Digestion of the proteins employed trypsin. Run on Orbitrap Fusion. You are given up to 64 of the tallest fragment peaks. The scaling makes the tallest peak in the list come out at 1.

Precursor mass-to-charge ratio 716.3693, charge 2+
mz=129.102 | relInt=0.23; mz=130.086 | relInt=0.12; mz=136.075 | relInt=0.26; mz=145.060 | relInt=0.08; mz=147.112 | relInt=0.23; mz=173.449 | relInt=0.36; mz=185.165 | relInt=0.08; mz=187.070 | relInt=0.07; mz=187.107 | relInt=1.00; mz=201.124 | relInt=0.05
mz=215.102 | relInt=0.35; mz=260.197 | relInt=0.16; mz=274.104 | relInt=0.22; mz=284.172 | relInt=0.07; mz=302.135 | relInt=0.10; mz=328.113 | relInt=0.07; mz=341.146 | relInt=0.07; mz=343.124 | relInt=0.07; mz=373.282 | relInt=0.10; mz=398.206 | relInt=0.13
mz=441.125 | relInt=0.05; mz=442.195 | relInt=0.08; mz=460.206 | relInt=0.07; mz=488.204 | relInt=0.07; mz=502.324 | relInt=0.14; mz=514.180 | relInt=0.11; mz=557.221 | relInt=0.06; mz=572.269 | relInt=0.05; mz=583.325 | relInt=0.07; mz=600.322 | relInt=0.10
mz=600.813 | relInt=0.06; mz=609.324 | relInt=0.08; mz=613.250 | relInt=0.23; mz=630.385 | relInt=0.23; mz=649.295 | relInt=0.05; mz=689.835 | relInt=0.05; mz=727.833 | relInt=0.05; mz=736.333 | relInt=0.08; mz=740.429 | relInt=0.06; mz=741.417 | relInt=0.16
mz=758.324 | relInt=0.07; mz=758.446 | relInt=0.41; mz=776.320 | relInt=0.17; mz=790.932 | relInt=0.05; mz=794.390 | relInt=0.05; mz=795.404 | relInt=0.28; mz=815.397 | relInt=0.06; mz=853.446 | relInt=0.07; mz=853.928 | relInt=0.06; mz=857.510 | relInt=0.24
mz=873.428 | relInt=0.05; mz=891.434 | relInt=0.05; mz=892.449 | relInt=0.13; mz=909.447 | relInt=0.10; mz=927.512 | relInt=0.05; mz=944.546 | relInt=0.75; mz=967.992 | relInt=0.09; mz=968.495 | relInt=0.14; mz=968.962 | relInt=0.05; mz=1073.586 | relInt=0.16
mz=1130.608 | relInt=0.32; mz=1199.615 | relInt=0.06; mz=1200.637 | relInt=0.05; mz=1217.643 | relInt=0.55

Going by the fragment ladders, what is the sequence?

Given a precursor m/z of 716.3693 and a charge of 2+, the neutral mass equals 1430.724 Da.

y ions: C-terminus first, starting mass water plus a proton (19.018):
y1 147.112: +128.094 = K
y2 260.197: +113.085 = L/I
y3 373.282: +113.085 = L/I
y4 502.324: +129.042 = E
y5 630.385: +128.061 = Q
y6 758.446: +128.061 = Q
y7 857.510: +99.064 = V
y8 944.546: +87.036 = S
y9 1073.586: +129.040 = E
y10 1130.608: +57.022 = G
y11 1217.643: +87.035 = S
Interval from the last y ion to the full peptide (MH+): 214.09 = maybe D + V; order not shown

b series (read from the N-terminus; start 1.007, a proton):
b2 215.102: +214.095 = maybe D + V; order not shown
b3 302.135: +87.033 = S
b? 488.204: +186.069 = maybe W, or A + D, or E + G; order not shown

That gives [gap 214.095]SGESVQQELLK; these steps do not settle the rest. Each L may be isoleucine.

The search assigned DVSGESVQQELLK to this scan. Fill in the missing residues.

Gap 214.095 -> DV (214.095)
Whole peptide: calculated 1430.725 Da, measured 1430.724.

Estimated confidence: 99%
What each peak is:
mz,ion
187.107,a2
944.546,y8
1217.643,y11
758.446,y6
215.102,b2
1130.608,y10
857.510,y7
129.102,y1-H2O
630.385,y5
147.112,y1
274.104,internal SGE
741.417,y6-NH3
260.197,y2
1073.586,y9
502.324,y4
130.086,y1-NH3
373.282,y3
302.135,b3
600.322,y11-H2O++
145.060,internal SG
609.324,y11++
460.206,a5
488.204,b5
187.070,internal GE
341.146,b4-H2O
600.813,y11-NH3++
557.221,b6-H2O
740.429,y6-H2O
1199.615,y11-H2O
927.512,y8-NH3